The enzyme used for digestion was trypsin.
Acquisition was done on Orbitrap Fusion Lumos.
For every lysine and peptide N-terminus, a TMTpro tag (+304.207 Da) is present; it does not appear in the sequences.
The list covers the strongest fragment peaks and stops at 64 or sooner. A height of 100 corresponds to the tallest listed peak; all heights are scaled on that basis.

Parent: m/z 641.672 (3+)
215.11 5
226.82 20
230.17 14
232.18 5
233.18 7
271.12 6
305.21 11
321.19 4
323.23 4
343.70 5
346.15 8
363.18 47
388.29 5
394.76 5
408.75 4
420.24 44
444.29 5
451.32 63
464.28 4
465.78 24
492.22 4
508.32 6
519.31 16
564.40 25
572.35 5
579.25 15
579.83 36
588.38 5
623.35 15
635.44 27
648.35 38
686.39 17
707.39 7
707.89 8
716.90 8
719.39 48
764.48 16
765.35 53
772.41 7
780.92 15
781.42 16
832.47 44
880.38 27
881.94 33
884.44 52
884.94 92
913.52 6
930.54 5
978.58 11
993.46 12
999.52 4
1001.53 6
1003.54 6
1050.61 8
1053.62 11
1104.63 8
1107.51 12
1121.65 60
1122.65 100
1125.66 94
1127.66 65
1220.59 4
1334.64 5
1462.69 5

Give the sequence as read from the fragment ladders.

With m/z 641.672 and charge 3+, the precursor has a neutral mass of 1921.994 Da.

For the y series, read from the C-terminus and start from water plus a proton (19.018):
y 363.18: +344.16 = an unresolved gap
y 492.22: +129.04 = E
y 579.25: +87.03 = S
y 765.35: +186.10 = possibly S + V
y 880.38: +115.03 = D
y 993.46: +113.08 = L/I
y 1107.51: +114.05 = N
y 1220.59: +113.08 = L/I
y 1334.64: +114.05 = N
y 1462.69: +128.05 = Q
Spacing between the final y ion and MH+: 460.31 = R with the terminal +304.21

These singly charged ions give only part of the sequence: RQNLNLD{186.10}SE{344.16}. Each L may be isoleucine.

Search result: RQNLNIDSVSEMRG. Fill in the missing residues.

Gap 186.10 -> SV (186.100)
Gap 344.16 -> MRG (344.163)
Calculated mass 1921.996 Da; observed 1921.994 Da.

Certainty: 99%
Matched peaks:
ion	m/z
y2-NH3	215.11
intact tag	305.21
b3-NH3²⁺	343.70
y3-NH3	346.15
y3	363.18
b4²⁺	408.75
b5²⁺	465.78
y4	492.22
b2-NH3	572.35
y5	579.25
b7²⁺	579.83
b8²⁺	623.35
b3-NH3	686.39
b10-H2O²⁺	707.39
b10-H2O²⁺+i	707.89
y7	765.35
b11-NH3²⁺	772.41
b11²⁺	780.92
b11²⁺+i	781.42
y8	880.38
b5-NH3	913.52
b5	930.54
y9	993.46
y10	1107.51
y11	1220.59
y12	1334.64
y13	1462.69